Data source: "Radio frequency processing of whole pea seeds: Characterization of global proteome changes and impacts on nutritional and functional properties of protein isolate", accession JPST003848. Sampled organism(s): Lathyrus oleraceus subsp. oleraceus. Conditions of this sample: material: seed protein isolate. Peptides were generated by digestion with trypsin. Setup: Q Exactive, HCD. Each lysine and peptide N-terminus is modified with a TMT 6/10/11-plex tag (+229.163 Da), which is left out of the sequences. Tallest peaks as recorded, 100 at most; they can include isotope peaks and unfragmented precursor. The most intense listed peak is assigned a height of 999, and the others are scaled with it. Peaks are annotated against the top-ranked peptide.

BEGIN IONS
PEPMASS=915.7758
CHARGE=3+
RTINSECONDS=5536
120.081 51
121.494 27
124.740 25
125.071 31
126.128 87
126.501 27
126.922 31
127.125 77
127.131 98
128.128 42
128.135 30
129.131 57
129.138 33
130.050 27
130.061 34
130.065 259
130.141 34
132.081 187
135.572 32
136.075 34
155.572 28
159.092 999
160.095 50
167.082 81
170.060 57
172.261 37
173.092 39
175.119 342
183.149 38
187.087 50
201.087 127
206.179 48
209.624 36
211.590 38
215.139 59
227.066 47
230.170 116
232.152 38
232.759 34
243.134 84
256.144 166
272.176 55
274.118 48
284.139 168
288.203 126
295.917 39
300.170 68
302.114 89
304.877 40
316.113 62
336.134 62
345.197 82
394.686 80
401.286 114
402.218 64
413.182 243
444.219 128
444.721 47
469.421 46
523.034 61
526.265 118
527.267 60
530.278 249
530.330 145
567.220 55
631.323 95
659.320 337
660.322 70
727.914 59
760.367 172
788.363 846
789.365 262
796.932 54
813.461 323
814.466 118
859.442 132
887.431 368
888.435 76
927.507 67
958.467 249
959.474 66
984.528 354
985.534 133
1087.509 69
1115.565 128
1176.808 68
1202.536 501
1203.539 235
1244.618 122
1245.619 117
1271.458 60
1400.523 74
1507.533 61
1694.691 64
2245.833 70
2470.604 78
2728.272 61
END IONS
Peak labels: reporter ion 126.13; reporter ion 127.13; reporter ion 127.13; reporter ion 128.13; reporter ion 128.14; reporter ion 129.13; reporter ion 129.14; reporter ion 130.14; Imm-W 159.09; Imm-W isotope 160.10; int(AE-CO) 173.09; y1 175.12; int(AE) 201.09; int(LE-CO) 215.14; intact tag 230.17; int(LE) 243.13; int(PW-CO) 256.14; int(WL-CO) 272.18; int(DW-CO) 274.12; int(PW) 284.14; y2 288.20; int(WL) 300.17; int(DW) 302.11; int(AED) 316.11; b1 345.20; y3 401.29; b2 402.22; int(PWE) 413.18; int(PWEI) 526.27; int(PWEI) isotope 527.27; b3 530.28; y4 530.33; a4 631.32; b4 659.32; b4 isotope 660.32; a5 760.37; b5 788.36; b5 isotope 789.37; y6 813.46; y6 isotope 814.47; b6 887.43; b6 isotope 888.44; y7 927.51; b7 958.47; b7 isotope 959.47; y8 984.53; y8 isotope 985.53; b8 1087.51; y9 1115.57; b9 1202.54; b9 isotope 1203.54; y10 1244.62; y10 isotope 1245.62
Ranking:
1. DGQEEVAEDWLEMGNPWEIIR - secure, 99%
PTMs: only the fixed ones; Elemental formula: C118[13C]4H182N29[15N]O40S; Calculated mass: 2744.2955 Da; Matched intensity: 77%; Bond coverage: 18 of 20; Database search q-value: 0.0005; Protein's organism: Pisum sativum; Observed mass: 2744.306 Da; Order not fixed by the main ion series: W10-L11, P16-W17